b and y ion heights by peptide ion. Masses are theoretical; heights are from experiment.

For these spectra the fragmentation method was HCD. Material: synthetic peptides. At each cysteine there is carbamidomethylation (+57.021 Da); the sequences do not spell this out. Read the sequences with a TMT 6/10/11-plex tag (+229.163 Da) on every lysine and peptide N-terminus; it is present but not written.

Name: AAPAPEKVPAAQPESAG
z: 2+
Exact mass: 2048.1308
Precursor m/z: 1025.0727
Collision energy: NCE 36
#	MZ	rel. int.	Ion
1	372.244	1.00	b2+
2	301.207	0.74	b1+
3	611.882	0.70	b8++
4	795.474	0.60	b12++
5	460.204	0.44	y5+
6	731.445	0.43	b11++
7	695.927	0.38	b10++
8	540.334	0.33	b4+
9	1123.688	0.18	b7+
10	1222.756	0.17	b8+
11	908.522	0.11	b14++
12	766.430	0.10	b6+
13	469.297	0.09	b3+
14	827.389	0.09	y9+
15	660.408	0.06	b9++
16	234.108	0.05	y3+
17	952.038	0.05	b15++
18	1461.883	0.04	b11+
19	1589.942	0.04	b12+
20	363.151	0.03	y4+
21	1390.846	0.03	b10+
22	1509.811	0.03	y13+
23	147.076	0.02	y2+
24	588.262	0.02	y6+
25	987.557	0.02	b16++
26	1677.901	0.02	y15+
27	1283.716	0.01	y11+
$$$$

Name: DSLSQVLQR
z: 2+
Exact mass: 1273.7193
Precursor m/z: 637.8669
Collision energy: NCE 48
#	MZ	rel. int.	Ion
1	175.119	1.00	y1+
2	760.404	0.93	b5+
3	432.229	0.74	b2+
4	545.313	0.71	b3+
5	632.345	0.71	b4+
6	345.197	0.63	b1+
7	930.537	0.33	y8+
8	303.178	0.14	y2+
9	730.421	0.13	y6+
10	859.472	0.11	b6+
11	416.262	0.09	y3+
12	515.330	0.08	y4+
13	643.389	0.06	y5+
14	843.505	0.06	y7+
$$$$

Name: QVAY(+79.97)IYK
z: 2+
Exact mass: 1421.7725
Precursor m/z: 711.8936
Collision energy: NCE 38
#	MZ	rel. int.	Ion
1	358.229	1.00	b1+
2	376.276	0.75	y1+
3	457.297	0.57	b2+
4	539.339	0.46	y2+
5	771.364	0.41	b4+
6	528.334	0.36	b3+
7	1065.558	0.32	y6+
8	966.490	0.31	y5+
9	652.423	0.24	y3+
10	884.448	0.23	b5+
11	895.453	0.23	y4+
12	1047.511	0.14	b6+
$$$$

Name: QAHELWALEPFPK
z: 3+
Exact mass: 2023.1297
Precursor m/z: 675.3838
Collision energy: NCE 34
#	MZ	rel. int.	Ion
1	473.328	1.00	y2+
2	533.288	0.65	b7++
3	348.187	0.57	b4++
4	404.729	0.41	b5++
5	717.450	0.41	y4+
6	695.367	0.22	b4+
7	808.451	0.22	b5+
8	283.666	0.18	b3++
9	497.769	0.17	b6++
10	376.276	0.13	y1+
11	566.325	0.13	b3+
12	429.266	0.09	b2+
13	620.397	0.09	y3+
14	237.168	0.07	y2++
15	1065.568	0.07	b7+
16	994.531	0.06	b6+
17	358.229	0.05	b1+
18	120.081	0.04	imm F
19	589.830	0.04	b8++
20	846.492	0.04	y5+
21	959.576	0.03	y6+
22	1178.652	0.03	b8+
23	359.228	0.02	y4++
24	654.351	0.02	b9++
25	1030.613	0.02	y7+
26	1307.695	0.02	b9+
27	310.702	0.01	y3++
$$$$

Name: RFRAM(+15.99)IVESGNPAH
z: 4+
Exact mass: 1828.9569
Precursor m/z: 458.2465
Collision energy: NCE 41
#	MZ	rel. int.	Ion
1	156.077	1.00	y1+
2	324.167	0.20	y3+
3	227.114	0.12	y2+
4	303.176	0.09	b5+++
5	454.260	0.07	b5++
6	416.908	0.06	b8+++
7	696.885	0.06	b10++
8	624.858	0.05	b8++
9	510.802	0.04	b6++
10	162.587	0.03	y3++
11	254.164	0.03	b4+++
12	340.871	0.03	b6+++
13	373.893	0.03	b7+++
14	560.337	0.03	b7++
15	582.263	0.03	y6+
16	230.485	0.02	b3+++
17	345.224	0.02	b3++
18	380.743	0.02	b4++
19	445.918	0.02	b9+++
20	668.374	0.02	b9++
21	753.906	0.02	b11++
22	193.639	0.01	b1++
23	356.156	0.01	y7++
$$$$

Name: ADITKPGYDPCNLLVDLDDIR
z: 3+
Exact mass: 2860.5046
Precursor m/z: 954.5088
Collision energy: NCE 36
#	MZ	rel. int.	Ion
1	710.398	1.00	b9++
2	288.203	0.69	y2+
3	1442.731	0.36	y12+
4	416.234	0.22	b2+
5	631.341	0.22	y5+
6	494.316	0.19	b5++
7	895.961	0.14	b12++
8	175.119	0.13	y1+
9	403.230	0.13	y3+
10	952.503	0.10	b13++
11	987.624	0.08	b5+
12	652.884	0.07	b8++
13	1009.045	0.07	b14++
14	630.366	0.06	b4+
15	746.368	0.06	y6+
16	845.436	0.06	y7+
17	958.520	0.06	y8+
18	1116.580	0.06	y17++
19	529.318	0.05	b3+
20	1116.093	0.05	b16++
21	1419.788	0.05	b9+
22	301.207	0.04	b1+
23	571.353	0.04	b7++
24	838.940	0.04	b11++
25	1287.662	0.04	b19++
26	1874.895	0.04	y16+
27	1071.604	0.03	y9+
28	1185.647	0.03	y10+
29	1223.646	0.03	y19++
30	1058.579	0.02	b15++
31	1344.204	0.02	b20++
32	1345.678	0.02	y11+
33	518.257	0.01	y4+
34	1167.104	0.01	y18++
35	1281.160	0.01	y20++
36	1304.761	0.01	b8+
37	1557.758	0.01	y13+
$$$$